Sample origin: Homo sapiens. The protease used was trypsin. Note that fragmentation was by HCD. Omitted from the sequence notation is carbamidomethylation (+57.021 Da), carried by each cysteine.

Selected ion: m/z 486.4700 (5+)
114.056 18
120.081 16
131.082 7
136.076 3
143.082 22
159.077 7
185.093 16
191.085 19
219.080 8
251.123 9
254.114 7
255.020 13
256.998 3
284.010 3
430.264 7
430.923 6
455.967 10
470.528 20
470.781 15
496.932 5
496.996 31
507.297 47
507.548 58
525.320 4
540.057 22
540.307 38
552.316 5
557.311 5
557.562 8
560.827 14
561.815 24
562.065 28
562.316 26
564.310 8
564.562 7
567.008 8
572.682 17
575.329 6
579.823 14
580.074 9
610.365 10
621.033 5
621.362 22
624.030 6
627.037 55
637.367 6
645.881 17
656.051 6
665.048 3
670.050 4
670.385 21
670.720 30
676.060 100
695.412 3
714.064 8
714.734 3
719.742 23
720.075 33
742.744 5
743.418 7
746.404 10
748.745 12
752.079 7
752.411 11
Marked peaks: y17+++ (676.06), y16+++ (627.04), y18+++ isotope (720.08), y18+++ (719.74), b1 (114.06), y15+++ (572.68), y11++ (645.88), b2 (185.09), Imm-F (120.08), y9++ (560.83), y19+++ (748.75), b20+++ isotope (752.41), y10++ (610.37), internal-RNHR (564.31), b3-H2O (254.11), b20+++ (752.08), y11-NH3++ (637.37), y11+++ (430.92), y9-NH3++ (552.32), Imm-Y (136.08), y12++ (695.41)
First choice: (+42.01)-AASMFYGRLVAVATLRNHRPR
ID confidence: 99%
Other possibilities: none
Chemical formula: C107H174N36O27S
Explained intensity: 39%
Protein: Succinate--CoA ligase [ADP-forming] subunit beta, mitochondrial (SUCLA2, Q9P2R7)
Position in protein: 2-22